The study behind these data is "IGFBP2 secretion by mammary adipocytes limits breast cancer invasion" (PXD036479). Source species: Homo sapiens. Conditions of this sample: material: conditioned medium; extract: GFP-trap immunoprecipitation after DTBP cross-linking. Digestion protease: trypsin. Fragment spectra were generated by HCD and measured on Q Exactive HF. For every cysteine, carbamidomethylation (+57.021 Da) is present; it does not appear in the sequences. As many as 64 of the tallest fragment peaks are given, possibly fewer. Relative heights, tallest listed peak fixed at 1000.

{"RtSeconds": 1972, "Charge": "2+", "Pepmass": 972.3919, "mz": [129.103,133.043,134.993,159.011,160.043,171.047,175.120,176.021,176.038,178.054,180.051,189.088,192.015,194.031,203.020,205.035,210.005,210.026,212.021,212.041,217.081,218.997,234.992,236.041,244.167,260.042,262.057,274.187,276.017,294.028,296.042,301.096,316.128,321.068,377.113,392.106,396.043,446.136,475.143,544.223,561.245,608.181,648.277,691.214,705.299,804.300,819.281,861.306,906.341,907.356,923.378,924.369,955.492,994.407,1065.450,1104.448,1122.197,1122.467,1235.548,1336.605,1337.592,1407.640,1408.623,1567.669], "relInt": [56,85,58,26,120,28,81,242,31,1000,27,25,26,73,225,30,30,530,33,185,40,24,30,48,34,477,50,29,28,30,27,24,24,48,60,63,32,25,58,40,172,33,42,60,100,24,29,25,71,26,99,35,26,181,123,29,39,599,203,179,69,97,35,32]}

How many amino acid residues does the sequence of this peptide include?
17 residues.

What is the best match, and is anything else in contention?
SECCATLGAAW[Dioxidation]GSPCER, 0.90

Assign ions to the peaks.
m/z 133.043: imm. C(cam)
m/z 175.120: y1
m/z 189.088: a2
m/z 217.081: b2
m/z 377.113: b3
m/z 392.106: CCA internal
m/z 544.223: y4-NH3
m/z 561.245: y4
m/z 608.181: b5
m/z 648.277: y5
m/z 691.214: b6-H2O
m/z 705.299: y6
m/z 804.300: b7-H2O
m/z 906.341: y7-NH3
m/z 923.378: y7
m/z 994.407: y8
m/z 1065.450: y9
m/z 1104.448: y10-H2O
m/z 1122.467: y10
m/z 1235.548: y11
m/z 1336.605: y12
m/z 1407.640: y13
m/z 1567.669: y14

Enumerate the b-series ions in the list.
b2, b3 and b5.

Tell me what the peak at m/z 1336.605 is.
m/z 1336.605 is y12: the last 12 residues (TLGAAWGSPCER), charge 1+.

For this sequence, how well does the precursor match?
theoretical_mz=972.3877; error=+4.4 ppm.

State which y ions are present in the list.
y1, y4, y5, y6, y7, y8, y9, y10, y11, y12, y13 and y14.